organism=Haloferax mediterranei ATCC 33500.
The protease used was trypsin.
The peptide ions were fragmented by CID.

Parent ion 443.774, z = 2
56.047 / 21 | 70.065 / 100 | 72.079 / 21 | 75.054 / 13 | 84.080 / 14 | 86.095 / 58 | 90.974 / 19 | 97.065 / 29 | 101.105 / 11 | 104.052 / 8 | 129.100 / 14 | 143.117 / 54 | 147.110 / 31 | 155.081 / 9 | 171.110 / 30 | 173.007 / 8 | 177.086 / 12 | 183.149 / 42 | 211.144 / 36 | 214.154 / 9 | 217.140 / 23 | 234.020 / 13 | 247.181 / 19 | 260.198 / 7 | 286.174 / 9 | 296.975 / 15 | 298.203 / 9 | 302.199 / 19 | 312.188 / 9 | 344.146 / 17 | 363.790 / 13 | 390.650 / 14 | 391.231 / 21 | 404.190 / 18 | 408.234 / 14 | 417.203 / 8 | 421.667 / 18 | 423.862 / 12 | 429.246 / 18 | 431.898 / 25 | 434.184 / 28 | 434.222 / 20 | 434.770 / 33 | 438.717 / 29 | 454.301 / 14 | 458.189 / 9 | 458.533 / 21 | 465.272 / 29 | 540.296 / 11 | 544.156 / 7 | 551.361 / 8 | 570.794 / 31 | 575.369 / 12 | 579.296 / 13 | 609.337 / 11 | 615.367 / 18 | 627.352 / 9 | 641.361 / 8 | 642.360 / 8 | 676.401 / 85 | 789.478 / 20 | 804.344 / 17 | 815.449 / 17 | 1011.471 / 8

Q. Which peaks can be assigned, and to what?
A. [(147.110, "y1"), (260.198, "y2"), (391.231, "y3"), (575.369, "y5"), (676.401, "y6"), (789.478, "y7"), (211.144, "b2"), (312.188, "b3"), (627.352, "b6"), (129.100, "y1-H2O"), (609.337, "b6-H2O"), (183.149, "a2"), (434.770, "parent-H2O++"), (286.174, "internal TLA"), (70.065, "imm. P"), (84.080, "imm. K-NH3"), (86.095, "imm. L/I"), (101.105, "imm. K"), (104.052, "imm. M")]

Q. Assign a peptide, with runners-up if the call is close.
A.
1) PLTLAMIK [confident, 98%]

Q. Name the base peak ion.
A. Ion: imm. P. m/z: 70.065. Corresponds to the immonium ion of proline.